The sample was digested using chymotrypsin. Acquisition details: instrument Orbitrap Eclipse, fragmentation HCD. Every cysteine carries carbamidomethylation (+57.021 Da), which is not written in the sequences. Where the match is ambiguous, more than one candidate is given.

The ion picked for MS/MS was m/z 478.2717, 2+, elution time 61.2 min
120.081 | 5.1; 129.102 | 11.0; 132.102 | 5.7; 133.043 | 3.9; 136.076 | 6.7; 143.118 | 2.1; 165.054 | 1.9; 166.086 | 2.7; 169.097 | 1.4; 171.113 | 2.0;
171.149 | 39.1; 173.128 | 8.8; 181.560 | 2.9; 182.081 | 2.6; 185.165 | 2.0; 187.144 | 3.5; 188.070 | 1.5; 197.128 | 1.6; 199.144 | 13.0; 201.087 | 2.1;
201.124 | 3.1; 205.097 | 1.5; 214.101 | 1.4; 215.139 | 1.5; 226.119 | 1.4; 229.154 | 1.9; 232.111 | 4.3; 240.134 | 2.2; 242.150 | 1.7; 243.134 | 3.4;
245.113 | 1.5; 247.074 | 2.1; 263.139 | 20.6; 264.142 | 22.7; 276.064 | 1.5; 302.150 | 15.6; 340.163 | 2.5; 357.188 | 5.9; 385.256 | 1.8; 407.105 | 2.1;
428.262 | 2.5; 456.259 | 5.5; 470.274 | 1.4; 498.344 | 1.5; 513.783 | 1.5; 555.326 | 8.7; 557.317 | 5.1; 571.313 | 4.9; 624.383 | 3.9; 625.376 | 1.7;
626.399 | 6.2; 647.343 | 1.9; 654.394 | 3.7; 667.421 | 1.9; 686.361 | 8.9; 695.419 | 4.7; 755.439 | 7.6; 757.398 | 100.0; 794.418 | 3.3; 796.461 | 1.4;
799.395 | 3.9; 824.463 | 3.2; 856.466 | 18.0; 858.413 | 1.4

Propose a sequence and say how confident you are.
VVAERVPW
Match confidence: 99%
Also possible: none in contention

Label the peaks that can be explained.
205.097 = y1 | 302.150 = y2 | 557.317 = y4 | 686.361 = y5 | 757.398 = y6 | 856.466 = y7 | 199.144 = b2 | 555.326 = b5 | 654.394 = b6 | 171.149 = a2 | 143.118 = int. VA-CO | 171.113 = int. VA | 197.128 = int. VP | 201.087 = int. AE | 357.188 = int. AER | 456.259 = int. VAER
Apparently also in the isolation window: SLEQLRPL, 2+, precursor 478.28. Ions: 132.102 = y1 | 201.124 = b2 | 229.154 = y2 | 385.256 = y3 | 626.399 = y5 | 755.439 = y6 | 824.463 = b7